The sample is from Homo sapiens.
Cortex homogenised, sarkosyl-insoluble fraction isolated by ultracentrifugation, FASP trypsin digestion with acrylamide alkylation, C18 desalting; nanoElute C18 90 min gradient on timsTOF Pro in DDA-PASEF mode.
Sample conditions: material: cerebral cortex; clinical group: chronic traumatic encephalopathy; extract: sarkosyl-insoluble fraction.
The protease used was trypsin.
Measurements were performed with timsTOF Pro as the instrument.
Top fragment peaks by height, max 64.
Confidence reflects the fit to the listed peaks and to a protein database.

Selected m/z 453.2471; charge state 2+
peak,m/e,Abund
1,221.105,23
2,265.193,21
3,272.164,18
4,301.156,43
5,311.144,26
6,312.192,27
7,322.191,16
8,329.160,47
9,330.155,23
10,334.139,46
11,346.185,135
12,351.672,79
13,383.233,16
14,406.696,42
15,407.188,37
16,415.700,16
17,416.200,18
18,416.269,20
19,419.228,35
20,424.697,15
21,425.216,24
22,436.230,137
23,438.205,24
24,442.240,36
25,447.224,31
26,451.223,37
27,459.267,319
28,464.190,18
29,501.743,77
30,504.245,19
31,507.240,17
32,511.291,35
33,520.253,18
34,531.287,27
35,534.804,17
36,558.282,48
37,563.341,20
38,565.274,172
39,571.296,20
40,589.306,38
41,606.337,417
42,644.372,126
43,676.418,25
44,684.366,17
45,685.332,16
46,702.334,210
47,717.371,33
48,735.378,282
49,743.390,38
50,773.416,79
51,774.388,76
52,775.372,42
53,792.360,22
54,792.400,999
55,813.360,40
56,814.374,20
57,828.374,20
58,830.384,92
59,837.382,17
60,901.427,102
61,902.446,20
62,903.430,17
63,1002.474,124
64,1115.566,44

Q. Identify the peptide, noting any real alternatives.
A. IGEFLGNR
ID confidence: 0.99

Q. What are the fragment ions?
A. 329.160 [y3-17], 334.139 [internal-GEF], 346.185 [y3], 419.228 [a4], 442.240 [y4-17], 447.224 [b4], 459.267 [y4], 589.306 [y5-17], 606.337 [y5], 717.371 [y6-18], 735.378 [y6], 774.388 [y7-18], 775.372 [y7-17], 792.400 [y7]

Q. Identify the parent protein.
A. IQ motif and SEC7 domain-containing protein 2 (IQSEC2, Q5JU85), residues 803 to 810; number of other genes with the same peptide: 1.

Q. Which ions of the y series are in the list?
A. y3, y4, y5, y6 and y7.

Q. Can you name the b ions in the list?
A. b4.